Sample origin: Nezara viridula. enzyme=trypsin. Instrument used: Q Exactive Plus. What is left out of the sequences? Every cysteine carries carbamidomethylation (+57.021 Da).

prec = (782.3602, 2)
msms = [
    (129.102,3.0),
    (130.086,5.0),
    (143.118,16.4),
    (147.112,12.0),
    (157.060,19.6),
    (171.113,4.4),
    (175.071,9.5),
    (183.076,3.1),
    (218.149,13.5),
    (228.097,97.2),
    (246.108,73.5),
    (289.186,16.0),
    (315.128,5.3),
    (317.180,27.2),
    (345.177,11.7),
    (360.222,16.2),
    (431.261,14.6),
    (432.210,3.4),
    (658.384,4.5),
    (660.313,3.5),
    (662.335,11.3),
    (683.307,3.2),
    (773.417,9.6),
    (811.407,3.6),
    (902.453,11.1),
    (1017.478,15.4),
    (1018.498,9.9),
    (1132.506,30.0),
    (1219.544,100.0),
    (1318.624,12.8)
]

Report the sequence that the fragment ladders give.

The precursor m/z of 782.3602 at charge 2+ translates to a neutral mass of 1562.706 Da.

y series | from C-terminus | start H2O + H+ (19.018):
y1 147.112: +128.094 = K
y2 218.149: +71.037 = A
y3 289.186: +71.037 = A
y4 360.222: +71.036 = A
y5 431.261: +71.039 = A
y7 658.384: +227.123 = possibly A + R, or L/I + N, or Q + V (order not shown)
y8 773.417: +115.033 = D
y9 902.453: +129.036 = E
y10 1017.478: +115.025 = D
y11 1132.506: +115.028 = D
y12 1219.544: +87.038 = S
y13 1318.624: +99.080 = V
Difference between MH+ and the last y ion: 245.09 = possibly M + N (order not shown)

With a proton (1.007) as the starting point, the b ladder from the N-terminus reads:
b2 175.071: +174.064 = possibly S + S
b3 246.108: +71.037 = A
b4 345.177: +99.069 = V
b5 432.210: +87.033 = S

Together the steps give (174.064 Da)AVSDDED(227.123 Da)AAAAK, with each open stretch written as its mass.

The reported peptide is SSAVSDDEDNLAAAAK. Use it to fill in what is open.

174.064 Da is SS, whose residues add up to 174.064.
227.123 Da is NL, whose residues add up to 227.127.
Its calculated mass is 1562.706 Da, and the precursor gives 1562.706.

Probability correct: 99%
What each peak is: 129.102 = y1-H2O | 130.086 = y1-NH3 | 143.118 = internal-AV-CO | 147.112 = y1 | 157.060 = b2-H2O | 171.113 = internal-AV | 175.071 = b2 | 218.149 = y2 | 228.097 = b3-H2O | 246.108 = b3 | 289.186 = y3 | 317.180 = a4 | 345.177 = b4 | 360.222 = y4 | 431.261 = y5 | 432.210 = b5 | 658.384 = y7 | 773.417 = y8 | 902.453 = y9 | 1017.478 = y10 | 1132.506 = y11 | 1219.544 = y12 | 1318.624 = y13